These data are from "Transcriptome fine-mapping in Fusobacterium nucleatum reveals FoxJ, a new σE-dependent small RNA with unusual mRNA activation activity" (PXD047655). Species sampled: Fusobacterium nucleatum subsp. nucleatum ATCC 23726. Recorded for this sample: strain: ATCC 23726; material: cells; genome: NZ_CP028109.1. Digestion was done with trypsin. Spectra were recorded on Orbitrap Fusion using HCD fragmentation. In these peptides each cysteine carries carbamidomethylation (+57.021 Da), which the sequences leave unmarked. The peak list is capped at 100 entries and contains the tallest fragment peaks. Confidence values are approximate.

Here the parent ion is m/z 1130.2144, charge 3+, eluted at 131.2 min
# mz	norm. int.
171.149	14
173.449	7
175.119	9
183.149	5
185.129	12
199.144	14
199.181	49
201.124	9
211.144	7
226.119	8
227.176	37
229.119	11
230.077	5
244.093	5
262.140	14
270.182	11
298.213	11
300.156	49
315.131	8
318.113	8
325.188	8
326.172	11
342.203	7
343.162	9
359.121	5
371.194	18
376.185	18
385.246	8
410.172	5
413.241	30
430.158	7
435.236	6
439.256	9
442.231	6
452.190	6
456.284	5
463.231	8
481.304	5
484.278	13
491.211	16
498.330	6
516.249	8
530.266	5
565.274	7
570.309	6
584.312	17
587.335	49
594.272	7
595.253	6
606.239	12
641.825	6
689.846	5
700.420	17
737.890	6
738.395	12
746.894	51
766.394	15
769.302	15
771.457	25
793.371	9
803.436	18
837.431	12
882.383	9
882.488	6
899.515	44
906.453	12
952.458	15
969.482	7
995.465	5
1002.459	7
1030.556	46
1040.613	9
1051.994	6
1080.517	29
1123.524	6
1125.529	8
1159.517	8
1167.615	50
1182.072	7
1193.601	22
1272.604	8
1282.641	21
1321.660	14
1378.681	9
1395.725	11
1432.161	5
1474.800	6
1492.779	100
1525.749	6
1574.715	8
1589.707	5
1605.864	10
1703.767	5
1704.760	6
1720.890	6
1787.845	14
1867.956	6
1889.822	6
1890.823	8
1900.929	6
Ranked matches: {"LLADLAAEN[+0.9840]DLFVIADEPYREFIYDDNDK": "20%", "LLADLAAENDLFVIADEPYREFIYDDNDK at M+1": "10%"}
Observed mass: 3387.621 Da
Peak identities (best match):
* 199.181 = a2
* 227.176 = b2
* 262.140 = y2
* 298.213 = b3
* 376.185 = y3
* 385.246 = a4
* 413.241 = b4
* 491.211 = y4
* 606.239 = y5
* 769.302 = y6
* 882.383 = y7
* 1432.161 = y24++
* 1574.715 = y12
* 1703.767 = y13
* 1704.760 = y13 isotope
* 1889.822 = y15
* 1890.823 = y15 isotope